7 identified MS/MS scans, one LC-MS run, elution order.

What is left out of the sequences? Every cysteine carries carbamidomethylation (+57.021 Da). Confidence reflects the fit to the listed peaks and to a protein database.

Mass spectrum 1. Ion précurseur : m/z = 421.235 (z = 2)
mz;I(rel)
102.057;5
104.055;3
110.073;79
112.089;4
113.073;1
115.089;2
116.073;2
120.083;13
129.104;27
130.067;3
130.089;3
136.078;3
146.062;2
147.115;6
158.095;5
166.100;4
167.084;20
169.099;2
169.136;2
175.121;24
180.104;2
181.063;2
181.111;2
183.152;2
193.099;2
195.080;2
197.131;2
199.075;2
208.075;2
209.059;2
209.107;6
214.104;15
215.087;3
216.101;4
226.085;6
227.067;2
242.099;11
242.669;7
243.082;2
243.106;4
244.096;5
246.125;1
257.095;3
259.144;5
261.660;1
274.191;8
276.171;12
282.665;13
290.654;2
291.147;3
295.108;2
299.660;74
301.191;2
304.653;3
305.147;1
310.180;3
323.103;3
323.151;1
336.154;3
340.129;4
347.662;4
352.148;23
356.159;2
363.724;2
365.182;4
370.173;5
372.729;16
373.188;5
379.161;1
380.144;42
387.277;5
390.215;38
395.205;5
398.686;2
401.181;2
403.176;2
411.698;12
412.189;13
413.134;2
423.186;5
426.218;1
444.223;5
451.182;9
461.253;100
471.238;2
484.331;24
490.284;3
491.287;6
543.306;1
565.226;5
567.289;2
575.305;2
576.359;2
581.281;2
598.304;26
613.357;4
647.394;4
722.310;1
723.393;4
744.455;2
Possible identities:
- ENNPIVR (confidence 0.90)
Elemental formula: C35H60N12O12
Order not shown by the fragments: E1-N2
Matched peaks: y1 +R = 175.121, y2 +V = 274.191, y3 +I = 387.277, y4 +P = 484.331, y4^2 = 242.669, b2 +EN = 244.096, y1-NH3 = 158.095, b2-H2O = 226.085, b2-NH3 = 227.067, b3-H2O = 340.129, a1 = 102.057, a2 = 216.101, imm(R-NH3) = 112.089

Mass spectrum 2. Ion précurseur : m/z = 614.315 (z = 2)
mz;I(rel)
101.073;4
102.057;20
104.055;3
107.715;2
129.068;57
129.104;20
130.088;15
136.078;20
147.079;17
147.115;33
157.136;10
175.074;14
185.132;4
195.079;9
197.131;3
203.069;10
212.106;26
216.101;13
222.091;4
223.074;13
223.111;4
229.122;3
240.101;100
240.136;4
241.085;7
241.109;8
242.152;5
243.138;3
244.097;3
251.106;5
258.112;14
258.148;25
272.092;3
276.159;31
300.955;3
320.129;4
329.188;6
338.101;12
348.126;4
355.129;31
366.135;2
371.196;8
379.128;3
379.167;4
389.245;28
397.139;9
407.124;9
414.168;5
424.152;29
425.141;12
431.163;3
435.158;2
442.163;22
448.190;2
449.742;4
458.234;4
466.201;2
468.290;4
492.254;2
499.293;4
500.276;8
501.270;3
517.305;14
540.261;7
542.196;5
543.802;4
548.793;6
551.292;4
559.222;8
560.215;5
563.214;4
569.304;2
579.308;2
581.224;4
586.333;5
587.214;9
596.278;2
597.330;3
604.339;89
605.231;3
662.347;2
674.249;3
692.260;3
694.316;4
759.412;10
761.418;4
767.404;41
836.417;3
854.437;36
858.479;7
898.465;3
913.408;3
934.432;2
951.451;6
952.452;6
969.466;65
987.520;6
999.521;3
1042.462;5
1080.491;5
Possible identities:
- MPTHVEVSAEK (confidence 0.90)
Elemental formula: C52H86N14O18S
Order not shown by the fragments: E6-A9
Matched peaks: y1 +K = 147.115, y2 +E = 276.159, y6 = 662.347, y7 +V = 761.418, y8 +H = 898.465, y8^2 = 449.742, y9 +T = 999.521, y10^2 +P = 548.793, y1-H2O = 129.104, y1-NH3 = 130.088, y2-H2O = 258.148, y3-H2O = 329.188, imm(E) = 102.057, imm(M) = 104.055
Probable co-eluting peptide: EQDSYSQIEK [z=2] - b2 = 258.112, y3 = 389.245, y4 = 517.305, y5 = 604.339, y6 = 767.404, y7 = 854.437, y8 = 969.466

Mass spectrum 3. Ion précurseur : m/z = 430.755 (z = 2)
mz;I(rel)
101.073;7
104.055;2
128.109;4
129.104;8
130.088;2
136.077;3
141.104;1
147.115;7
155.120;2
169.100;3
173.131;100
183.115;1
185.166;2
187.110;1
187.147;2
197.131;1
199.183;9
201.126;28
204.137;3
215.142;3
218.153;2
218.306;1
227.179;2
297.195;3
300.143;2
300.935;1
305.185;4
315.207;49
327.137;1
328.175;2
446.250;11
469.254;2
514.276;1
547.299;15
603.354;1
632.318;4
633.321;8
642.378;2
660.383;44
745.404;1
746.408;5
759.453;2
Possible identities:
- TVITMPAK (confidence 0.99)
Elemental formula: C38H69N9O11S
Order not shown by the fragments: none
Matched peaks: y1 +K = 147.115, y2 +A = 218.153, y3 +P = 315.207, y4 +M = 446.250, y5 +T = 547.299, y6 +I = 660.383, y7 +V = 759.453, b2 +TV = 201.126, y1-H2O = 129.104, y1-NH3 = 130.088, y3-H2O = 297.195, y6-H2O = 642.378, b2-H2O = 183.115, a2 = 173.131, int. PA-CO = 141.104, int. PA = 169.100, int. IT-CO = 187.147, int. IT-H2O = 197.131, int. IT = 215.142, int. MPA = 300.143, imm(M) = 104.055

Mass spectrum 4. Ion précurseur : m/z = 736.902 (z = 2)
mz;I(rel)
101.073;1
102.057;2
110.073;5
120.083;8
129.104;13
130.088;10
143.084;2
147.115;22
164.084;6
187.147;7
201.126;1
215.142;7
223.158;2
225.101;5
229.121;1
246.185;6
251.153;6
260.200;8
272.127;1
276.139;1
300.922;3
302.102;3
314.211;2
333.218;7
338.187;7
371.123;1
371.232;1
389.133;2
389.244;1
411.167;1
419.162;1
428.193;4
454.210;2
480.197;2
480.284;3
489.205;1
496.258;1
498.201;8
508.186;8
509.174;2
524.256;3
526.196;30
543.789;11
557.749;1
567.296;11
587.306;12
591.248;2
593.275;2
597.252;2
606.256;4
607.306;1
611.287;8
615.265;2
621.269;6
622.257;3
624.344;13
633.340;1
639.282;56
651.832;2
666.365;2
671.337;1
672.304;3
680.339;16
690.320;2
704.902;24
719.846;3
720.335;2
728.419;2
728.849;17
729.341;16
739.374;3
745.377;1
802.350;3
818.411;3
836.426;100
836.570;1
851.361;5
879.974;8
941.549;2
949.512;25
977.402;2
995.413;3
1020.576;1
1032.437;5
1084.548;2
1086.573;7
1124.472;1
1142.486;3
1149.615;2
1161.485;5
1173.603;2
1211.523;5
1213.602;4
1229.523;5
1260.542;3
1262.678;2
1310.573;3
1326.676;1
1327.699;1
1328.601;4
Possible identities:
- AAEM(ox)LGRPLEELK (confidence 0.90)
Elemental formula: C63H109N17O21S
Order not shown by the fragments: G6-R7, P8-E10
Matched peaks: y1 +K = 147.115, y2 +L = 260.200, y3 +E = 389.244, y6 +PLE = 728.419, y8 +GR = 941.549, b2 +AA = 143.084, b3 +E = 272.127, b4 +M(ox) = 419.162, b7 +LGR = 745.377, b10 +PLE = 1084.548, b11 +E = 1213.602, b11^2 = 607.306, b12 +L = 1326.676, y1-H2O = 129.104, y1-NH3 = 130.088, y3-H2O = 371.232, precursor-CH4SO^2 = 704.902, imm(E) = 102.057

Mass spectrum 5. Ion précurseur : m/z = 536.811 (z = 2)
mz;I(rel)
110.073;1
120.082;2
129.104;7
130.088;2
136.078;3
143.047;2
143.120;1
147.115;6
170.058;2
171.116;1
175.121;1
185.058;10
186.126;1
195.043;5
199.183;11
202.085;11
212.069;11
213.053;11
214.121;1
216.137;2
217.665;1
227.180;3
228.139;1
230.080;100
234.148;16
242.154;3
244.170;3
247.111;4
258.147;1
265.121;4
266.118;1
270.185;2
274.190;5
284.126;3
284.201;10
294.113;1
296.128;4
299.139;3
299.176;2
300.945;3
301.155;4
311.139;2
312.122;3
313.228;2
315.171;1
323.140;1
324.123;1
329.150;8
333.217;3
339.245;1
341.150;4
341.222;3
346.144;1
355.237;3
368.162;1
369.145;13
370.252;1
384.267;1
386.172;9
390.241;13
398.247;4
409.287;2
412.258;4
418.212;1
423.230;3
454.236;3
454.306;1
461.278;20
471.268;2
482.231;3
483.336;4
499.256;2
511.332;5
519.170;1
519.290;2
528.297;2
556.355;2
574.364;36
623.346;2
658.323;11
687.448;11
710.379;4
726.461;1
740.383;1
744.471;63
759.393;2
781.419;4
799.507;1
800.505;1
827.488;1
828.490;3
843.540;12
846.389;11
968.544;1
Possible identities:
- DNVGIIAGVSK (confidence 0.99)
Elemental formula: C46H81N13O16
Order not shown by the fragments: D1-N2
Matched peaks: y1 +K = 147.115, y2 +S = 234.148, y3 +V = 333.217, y4 +G = 390.241, y5 +A = 461.278, y6 +I = 574.364, y7 +I = 687.448, y8 +G = 744.471, y9 +V = 843.540, b2 +DN = 230.080, b3 +V = 329.150, b4 +G = 386.172, b5 +I = 499.256, y1-H2O = 129.104, y1-NH3 = 130.088, y2-H2O = 216.137, y6-H2O = 556.355, y8-H2O = 726.461, b2-H2O = 212.069, b2-NH3 = 213.053, b3-H2O = 311.139, b3-NH3 = 312.122, b4-H2O = 368.162, b4-NH3 = 369.145, b5-NH3 = 482.231, a2 = 202.085, a3 = 301.155, precursor-NH3^2 = 528.297, int. GI-CO = 143.120, int. GI = 171.116, int. NV-CO = 186.126, int. II-CO = 199.183, int. NV = 214.121, int. II = 227.180, int. AGV = 228.139, int. IAG = 242.154, int. VGI = 270.185, int. GII = 284.201, int. AGVS = 315.171, int. IAGV = 341.222, int. GIIA = 355.237
Probable co-eluting peptide: EYASSIFEK [z=2] - y3 = 423.230, y5 = 623.346, y6 = 710.379, y7 = 781.419

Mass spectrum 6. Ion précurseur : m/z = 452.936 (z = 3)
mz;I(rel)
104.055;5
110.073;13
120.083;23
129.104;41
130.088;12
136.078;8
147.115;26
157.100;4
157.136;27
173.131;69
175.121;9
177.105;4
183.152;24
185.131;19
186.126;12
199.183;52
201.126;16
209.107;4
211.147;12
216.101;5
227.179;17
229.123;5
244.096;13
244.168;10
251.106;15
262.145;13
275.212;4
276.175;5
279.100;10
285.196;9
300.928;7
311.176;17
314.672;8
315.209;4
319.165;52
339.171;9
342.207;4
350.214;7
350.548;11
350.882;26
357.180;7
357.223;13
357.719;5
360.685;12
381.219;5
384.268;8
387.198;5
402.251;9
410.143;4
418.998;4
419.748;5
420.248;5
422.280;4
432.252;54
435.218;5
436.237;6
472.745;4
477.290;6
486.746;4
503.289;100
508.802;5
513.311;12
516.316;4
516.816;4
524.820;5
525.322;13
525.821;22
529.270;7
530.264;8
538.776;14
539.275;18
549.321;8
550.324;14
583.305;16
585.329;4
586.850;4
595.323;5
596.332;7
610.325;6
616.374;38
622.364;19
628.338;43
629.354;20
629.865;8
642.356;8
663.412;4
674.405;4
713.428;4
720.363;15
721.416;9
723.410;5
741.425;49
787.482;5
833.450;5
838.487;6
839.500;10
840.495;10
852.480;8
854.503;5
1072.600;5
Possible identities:
- VGKVEDILALGDK (confidence 0.99)
Elemental formula: C60H105N15O20
Order not shown by the fragments: V1-G2
Matched peaks: y1 +K = 147.115, y2 +D = 262.145, y3 +G = 319.165, y4 +L = 432.252, y5 +A = 503.289, y6 +L = 616.374, y10 = 1072.600, b2 +VG = 157.100, b3 +K = 285.196, b4 +V = 384.268, b5 +E = 513.311, b6 +D = 628.338, b6^2 = 314.672, b7 +I = 741.425, b8 +L = 854.503, y1-NH3 = 130.088, b6-H2O = 610.325, b7-H2O = 723.410, a2 = 129.104, a7 = 713.428, int. ALGD = 357.180
Probable co-eluting peptide: IIDYMVAEFKK [z=3] - b2 = 227.179, y2 = 275.212, b3 = 342.207, y3 = 422.280, y5 = 622.364, y7 = 852.480

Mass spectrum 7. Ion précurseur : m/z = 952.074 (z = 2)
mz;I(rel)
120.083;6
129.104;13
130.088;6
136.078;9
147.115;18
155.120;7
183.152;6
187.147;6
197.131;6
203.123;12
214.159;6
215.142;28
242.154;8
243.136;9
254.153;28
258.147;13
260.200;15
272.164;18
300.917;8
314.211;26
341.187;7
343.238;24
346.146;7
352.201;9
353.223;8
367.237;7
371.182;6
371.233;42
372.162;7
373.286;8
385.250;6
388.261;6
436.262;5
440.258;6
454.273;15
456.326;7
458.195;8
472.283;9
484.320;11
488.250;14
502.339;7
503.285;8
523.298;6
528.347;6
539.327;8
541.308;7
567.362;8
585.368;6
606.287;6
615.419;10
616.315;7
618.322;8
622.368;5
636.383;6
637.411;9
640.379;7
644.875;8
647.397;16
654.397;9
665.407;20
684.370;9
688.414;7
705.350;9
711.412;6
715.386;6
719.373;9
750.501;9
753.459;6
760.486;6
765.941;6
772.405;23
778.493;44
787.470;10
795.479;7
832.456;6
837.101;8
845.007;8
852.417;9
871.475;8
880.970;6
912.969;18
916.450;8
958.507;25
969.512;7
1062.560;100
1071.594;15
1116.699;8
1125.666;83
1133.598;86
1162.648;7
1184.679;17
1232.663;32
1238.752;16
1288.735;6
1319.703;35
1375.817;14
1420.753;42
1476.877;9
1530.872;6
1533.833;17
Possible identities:
- TLVLTHLPQIGDLELLK (confidence 0.90)
Elemental formula: C88H151N21O25
Order not shown by the fragments: T1-L2, L4-T5, P8-I10, G11-D12, L13-E14
Matched peaks: y1 +K = 147.115, y2 +L = 260.200, y3 +L = 373.286, y5 +LE = 615.419, y7 +GD = 787.470, y10 +PQI = 1125.666, y11 +L = 1238.752, y12 +H = 1375.817, y12^2 = 688.414, y14^2 +LT = 795.479, y15^2 +V = 845.007, b2 +TL = 215.142, b3 +V = 314.211, b5 +LT = 528.347, b6 +H = 665.407, b7 +L = 778.493, b10 +PQI = 1116.699, b12 +GD = 1288.735, b12^2 = 644.875, b14 +LE = 1530.872, b14^2 = 765.941, y1-H2O = 129.104, y1-NH3 = 130.088, y4-H2O = 484.320, b2-H2O = 197.131, b6-H2O = 647.397, b7-H2O = 760.486, a2 = 187.147, a6 = 637.411, a7 = 750.501, int. LTH = 352.201

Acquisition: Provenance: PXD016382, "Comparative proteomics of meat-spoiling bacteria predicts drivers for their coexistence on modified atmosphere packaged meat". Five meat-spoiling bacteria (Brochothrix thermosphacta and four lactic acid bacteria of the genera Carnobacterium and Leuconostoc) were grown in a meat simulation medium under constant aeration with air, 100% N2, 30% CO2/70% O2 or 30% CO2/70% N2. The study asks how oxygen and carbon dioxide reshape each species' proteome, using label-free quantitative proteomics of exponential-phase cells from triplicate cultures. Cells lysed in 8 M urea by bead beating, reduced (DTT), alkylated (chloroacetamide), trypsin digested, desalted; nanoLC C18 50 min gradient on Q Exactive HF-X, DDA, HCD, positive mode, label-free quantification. Recorded for this sample: material: bacterial cells; medium: meat simulation medium; time: exponential growth phase. The digestion used trypsin. For these measurements the instrument was Q Exactive HF-X and fragmentation was done by HCD.